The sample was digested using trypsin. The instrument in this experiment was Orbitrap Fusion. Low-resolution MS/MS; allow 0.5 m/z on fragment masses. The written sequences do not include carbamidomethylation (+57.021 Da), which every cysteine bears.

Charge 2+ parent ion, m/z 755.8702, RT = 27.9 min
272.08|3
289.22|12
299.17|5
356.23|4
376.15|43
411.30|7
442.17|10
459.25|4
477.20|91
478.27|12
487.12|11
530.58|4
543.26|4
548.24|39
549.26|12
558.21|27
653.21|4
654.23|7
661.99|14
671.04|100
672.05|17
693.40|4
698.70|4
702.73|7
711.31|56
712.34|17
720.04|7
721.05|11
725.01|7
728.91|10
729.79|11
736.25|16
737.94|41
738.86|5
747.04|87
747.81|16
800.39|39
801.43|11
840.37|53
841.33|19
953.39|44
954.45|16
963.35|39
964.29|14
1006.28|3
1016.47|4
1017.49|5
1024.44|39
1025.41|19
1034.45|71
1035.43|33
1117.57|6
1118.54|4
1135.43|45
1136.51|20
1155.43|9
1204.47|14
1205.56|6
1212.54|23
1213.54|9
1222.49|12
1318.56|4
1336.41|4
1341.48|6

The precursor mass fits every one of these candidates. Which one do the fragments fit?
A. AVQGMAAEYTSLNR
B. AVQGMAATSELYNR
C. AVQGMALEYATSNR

AVQGMALEYATSNR, labeled C.

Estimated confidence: 99%
Ion assignments: y2-NH3 (272.08); y2 (289.22); b3 (299.17); b4 (356.23); y3 (376.15); y4 (477.20); y4 iso1 (478.27); b5 (487.12); y5 (548.24); y5 iso1 (549.26); b6 (558.21); b7-H2O (653.21); b7-NH3 (654.23); y12-H2O^2 (661.99); y12^2 (671.04); y6-H2O (693.40); y6 (711.31); y6 iso1 (712.34); precursor-H2O^2 (747.04); b8 (800.39); b8 iso1 (801.43); y7 (840.37); y7 iso1 (841.33); y8 (953.39); y8 iso1 (954.45); b9 (963.35); b9 iso1 (964.29); b10-H2O (1016.47); b10-NH3 (1017.49); y9 (1024.44); y9 iso1 (1025.41); b10 (1034.45); b10 iso1 (1035.43); b11-H2O (1117.57); b11 (1135.43); b11 iso1 (1136.51); y10 (1155.43); b12-H2O (1204.47); y11 (1212.54); y11 iso1 (1213.54); b12 (1222.49); b13-H2O (1318.56)